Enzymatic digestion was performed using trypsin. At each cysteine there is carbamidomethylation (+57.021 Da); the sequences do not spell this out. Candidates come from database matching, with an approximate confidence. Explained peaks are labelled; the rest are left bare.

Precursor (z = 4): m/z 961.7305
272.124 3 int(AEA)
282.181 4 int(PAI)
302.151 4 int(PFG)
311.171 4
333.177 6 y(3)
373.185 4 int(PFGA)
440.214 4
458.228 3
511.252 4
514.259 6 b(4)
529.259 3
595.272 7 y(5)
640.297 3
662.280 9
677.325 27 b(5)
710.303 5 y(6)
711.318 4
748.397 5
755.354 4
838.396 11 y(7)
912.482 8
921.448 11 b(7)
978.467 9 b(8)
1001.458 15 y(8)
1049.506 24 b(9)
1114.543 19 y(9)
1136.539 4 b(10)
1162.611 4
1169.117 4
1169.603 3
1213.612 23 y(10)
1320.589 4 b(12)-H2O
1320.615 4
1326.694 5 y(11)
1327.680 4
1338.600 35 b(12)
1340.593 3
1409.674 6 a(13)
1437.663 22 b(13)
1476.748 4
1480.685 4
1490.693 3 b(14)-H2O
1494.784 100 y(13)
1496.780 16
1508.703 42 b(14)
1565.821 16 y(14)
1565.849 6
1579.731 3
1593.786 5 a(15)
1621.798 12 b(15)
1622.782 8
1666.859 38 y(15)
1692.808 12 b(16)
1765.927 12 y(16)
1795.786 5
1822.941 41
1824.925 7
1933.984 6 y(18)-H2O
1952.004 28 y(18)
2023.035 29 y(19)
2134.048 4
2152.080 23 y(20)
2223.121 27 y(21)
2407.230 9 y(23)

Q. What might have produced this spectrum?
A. LRDEYPFGASSDVALAEAEGVTAPAIVLYKDFDEGK
ID confidence: 99%

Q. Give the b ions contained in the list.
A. b4, b5, b7, b8, b9, b10, b12, b13, b14, b15 and b16.

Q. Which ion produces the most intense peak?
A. For m/z 1494.784, the assignment is y(13): the last 13 residues (PAIVLYKDFDEGK), charge 1+.

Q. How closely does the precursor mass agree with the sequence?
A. The calculated m/z equals 961.7295; accordingly, the error equals +1.0 ppm.